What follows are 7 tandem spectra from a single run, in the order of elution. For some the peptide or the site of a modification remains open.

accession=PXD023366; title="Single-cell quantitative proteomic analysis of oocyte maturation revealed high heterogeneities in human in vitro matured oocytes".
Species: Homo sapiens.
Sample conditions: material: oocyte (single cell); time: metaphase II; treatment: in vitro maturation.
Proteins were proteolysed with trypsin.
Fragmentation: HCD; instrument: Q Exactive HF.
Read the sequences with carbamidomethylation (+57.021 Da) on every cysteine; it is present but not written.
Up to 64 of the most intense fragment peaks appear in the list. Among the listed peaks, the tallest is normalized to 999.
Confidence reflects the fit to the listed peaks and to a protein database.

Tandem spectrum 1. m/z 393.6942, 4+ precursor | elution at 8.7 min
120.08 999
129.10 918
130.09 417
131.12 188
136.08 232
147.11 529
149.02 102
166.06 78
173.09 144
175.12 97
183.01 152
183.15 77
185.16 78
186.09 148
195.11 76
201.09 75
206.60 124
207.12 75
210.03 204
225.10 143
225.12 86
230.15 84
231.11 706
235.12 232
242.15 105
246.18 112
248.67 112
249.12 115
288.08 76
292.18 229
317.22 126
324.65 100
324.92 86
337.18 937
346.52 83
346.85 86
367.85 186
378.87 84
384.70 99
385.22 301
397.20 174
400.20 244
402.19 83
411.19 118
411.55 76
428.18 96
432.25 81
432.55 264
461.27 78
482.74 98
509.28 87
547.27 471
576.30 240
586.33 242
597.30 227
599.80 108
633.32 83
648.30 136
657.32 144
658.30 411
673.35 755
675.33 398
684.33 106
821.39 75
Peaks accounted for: 147.11 = y1; 648.30 = y5; 324.65 = y5^2; 482.74 = y8^2; 367.85 = y9^3; 599.80 = y10^2; 400.20 = y10^3; 432.55 = y11^3; 129.10 = y1-H2O; 130.09 = y1-NH3; 230.15 = y2-CH4SO; 249.12 = a2; 120.08 = immonium F
Hits:
1. EFPPHSTKPQEM[Oxidation]K 99%
Likely also present: LRDPDSHIVK/3 at m/z 393.89, with 246.18 = y2; 385.22 = b3; 597.30 = b5; 684.33 = b6; 821.39 = b7

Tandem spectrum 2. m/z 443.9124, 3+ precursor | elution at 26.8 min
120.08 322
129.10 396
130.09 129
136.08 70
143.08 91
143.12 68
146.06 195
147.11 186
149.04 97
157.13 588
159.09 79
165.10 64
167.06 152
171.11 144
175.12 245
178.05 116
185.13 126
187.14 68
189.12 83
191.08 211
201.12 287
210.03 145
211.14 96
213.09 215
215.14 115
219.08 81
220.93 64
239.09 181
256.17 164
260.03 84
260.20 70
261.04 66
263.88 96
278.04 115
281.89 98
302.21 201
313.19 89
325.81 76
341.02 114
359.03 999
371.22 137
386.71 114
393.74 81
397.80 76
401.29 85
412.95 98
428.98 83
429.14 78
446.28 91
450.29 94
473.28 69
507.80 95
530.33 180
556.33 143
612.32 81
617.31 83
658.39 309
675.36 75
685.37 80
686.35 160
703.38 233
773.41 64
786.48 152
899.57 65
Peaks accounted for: 175.12 = y1; 401.29 = y3; 530.33 = y4; 658.39 = y5; 786.48 = y6; 393.74 = y6^2; 899.57 = y7; 450.29 = y7^2; 507.80 = y8^2; 556.33 = y9^2; 371.22 = y9^3; 219.08 = b2; 191.08 = a2
Hits:
1. MSPDIKQELLR 99%

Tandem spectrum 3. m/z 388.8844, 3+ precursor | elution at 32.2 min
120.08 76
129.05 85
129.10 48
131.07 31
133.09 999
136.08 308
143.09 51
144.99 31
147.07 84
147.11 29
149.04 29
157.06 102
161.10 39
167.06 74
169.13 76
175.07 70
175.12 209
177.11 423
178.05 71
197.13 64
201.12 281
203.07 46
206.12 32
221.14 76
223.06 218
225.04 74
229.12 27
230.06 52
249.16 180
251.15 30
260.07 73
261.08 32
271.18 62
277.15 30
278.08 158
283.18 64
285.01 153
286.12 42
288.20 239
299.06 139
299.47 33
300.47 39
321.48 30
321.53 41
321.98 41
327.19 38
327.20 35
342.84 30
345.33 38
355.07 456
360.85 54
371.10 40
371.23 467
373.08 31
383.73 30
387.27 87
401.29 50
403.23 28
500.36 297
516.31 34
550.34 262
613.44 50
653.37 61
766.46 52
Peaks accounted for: 175.12 = y1; 288.20 = y2; 403.23 = y3; 516.31 = y4; 653.37 = y5; 327.19 = y5^2; 766.46 = y6; 383.73 = y6^2; 321.53 = y8^3; 203.07 = b2; 271.18 = y2-NH3; 175.07 = a2
Hits:
1. SDPVLHIDLR 90%

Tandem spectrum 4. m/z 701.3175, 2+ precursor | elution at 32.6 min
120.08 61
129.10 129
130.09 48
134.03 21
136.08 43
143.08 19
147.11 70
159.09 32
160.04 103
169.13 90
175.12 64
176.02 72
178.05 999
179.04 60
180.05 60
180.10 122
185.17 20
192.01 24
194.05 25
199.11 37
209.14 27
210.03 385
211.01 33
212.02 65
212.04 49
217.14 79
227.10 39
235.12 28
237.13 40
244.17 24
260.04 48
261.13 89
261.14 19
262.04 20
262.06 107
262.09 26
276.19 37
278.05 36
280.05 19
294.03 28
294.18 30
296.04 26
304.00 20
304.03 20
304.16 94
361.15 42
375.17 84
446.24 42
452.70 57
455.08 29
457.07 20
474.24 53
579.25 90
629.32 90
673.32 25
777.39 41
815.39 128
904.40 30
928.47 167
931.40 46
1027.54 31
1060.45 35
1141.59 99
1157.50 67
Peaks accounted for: 147.11 = y1; 294.18 = y2; 673.32 = y5; 931.40 = y7; 1060.45 = y8; 1157.50 = y9; 579.25 = y9^2; 129.10 = y1-H2O; 130.09 = y1-NH3; 217.14 = a2; 120.08 = immonium F; 136.08 = immonium Y
Hits:
1. IMPEEEYSEFK 90%
Likely also present: IM[Oxidation]NVIGEPIDER/2 at m/z 701.36, with 175.12 = y1; 261.13 = b2; 304.16 = y2; 375.17 = b3; 474.24 = b4; 629.32 = y5; 815.39 = y7; 928.47 = y8; 1027.54 = y9; 1141.59 = y10

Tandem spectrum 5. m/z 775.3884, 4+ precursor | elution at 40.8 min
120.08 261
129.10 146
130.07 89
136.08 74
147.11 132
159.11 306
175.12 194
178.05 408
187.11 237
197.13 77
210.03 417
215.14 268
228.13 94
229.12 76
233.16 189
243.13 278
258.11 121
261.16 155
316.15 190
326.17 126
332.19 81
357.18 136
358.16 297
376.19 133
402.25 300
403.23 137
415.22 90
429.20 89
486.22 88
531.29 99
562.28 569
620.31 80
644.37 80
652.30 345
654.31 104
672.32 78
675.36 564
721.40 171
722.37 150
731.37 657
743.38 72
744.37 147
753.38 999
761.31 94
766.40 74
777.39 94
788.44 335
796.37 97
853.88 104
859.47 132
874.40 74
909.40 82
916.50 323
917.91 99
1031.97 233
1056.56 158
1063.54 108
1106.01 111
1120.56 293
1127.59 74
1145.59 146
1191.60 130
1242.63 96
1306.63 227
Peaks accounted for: 147.11 = y1; 261.16 = y2; 332.19 = y3; 403.23 = y4; 531.29 = y5; 644.37 = y6; 859.47 = y8; 1145.59 = y11; 187.11 = b2; 316.15 = b3; 415.22 = b4; 672.32 = b6; 129.10 = y1-H2O; 1127.59 = y11-H2O; 654.31 = b6-H2O; 753.38 = b7-H2O; 159.11 = a2; 258.11 = internal-EAG; 326.17 = internal-PVE; 357.18 = internal-EVQ
Hits:
1. SVEVQEVGTQGSPVEVQEAGTQQSLQAANK 90%
Likely also present: IEDAGM[Oxidation]QLLCGGLR/2 at m/z 774.88, with 175.12 = y1; 243.13 = b2; 358.16 = b3; 402.25 = y4; 429.20 = b4; 486.22 = b5; 562.28 = y5; 675.36 = y6; 761.31 = b7; 788.44 = y7; 874.40 = b8; 916.50 = y8; 1063.54 = y9; 1120.56 = y10; 1191.60 = y11; 1306.63 = y12

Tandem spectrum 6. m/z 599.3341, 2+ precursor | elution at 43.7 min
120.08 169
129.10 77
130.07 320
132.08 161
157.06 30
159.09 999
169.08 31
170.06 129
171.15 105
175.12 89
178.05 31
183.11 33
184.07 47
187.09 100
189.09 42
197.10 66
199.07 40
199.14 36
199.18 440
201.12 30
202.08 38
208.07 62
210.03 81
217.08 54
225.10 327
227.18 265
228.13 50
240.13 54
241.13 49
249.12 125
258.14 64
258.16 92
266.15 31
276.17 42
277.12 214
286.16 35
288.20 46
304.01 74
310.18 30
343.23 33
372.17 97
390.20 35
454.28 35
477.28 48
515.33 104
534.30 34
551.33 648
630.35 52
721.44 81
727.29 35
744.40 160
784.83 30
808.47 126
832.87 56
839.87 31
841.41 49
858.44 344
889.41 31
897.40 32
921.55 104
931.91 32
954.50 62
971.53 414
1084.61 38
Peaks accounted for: 808.47 = y7; 921.55 = y8; 277.12 = b2; 390.20 = b3; 841.41 = b7; 954.50 = b8; 129.10 = y1-H2O; 249.12 = a2; 120.08 = immonium F
Hits:
1. EFLNSHLLPK 55%

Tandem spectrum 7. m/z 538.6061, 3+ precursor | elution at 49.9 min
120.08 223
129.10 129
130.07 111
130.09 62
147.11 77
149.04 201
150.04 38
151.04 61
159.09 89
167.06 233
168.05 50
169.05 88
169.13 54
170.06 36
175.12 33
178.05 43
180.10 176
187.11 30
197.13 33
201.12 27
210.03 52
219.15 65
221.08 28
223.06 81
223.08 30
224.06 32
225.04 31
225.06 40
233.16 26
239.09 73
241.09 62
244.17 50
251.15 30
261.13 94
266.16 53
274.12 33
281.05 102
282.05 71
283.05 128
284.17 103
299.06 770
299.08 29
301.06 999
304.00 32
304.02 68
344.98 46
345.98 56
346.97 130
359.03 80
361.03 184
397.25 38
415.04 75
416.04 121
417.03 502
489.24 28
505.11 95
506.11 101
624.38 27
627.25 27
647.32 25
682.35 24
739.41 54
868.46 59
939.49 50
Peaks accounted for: 147.11 = y1; 284.17 = y2; 397.25 = y3; 624.38 = y5; 739.41 = y6; 868.46 = y7; 939.49 = y8; 261.13 = b2; 489.24 = b4; 129.10 = y1-H2O; 130.09 = y1-NH3; 266.16 = y2-H2O; 197.13 = b2-CH4SO; 682.35 = b6-CH4SO; 159.09 = immonium W
Hits:
1. LM[Oxidation]LDWAEDNLIHK 90%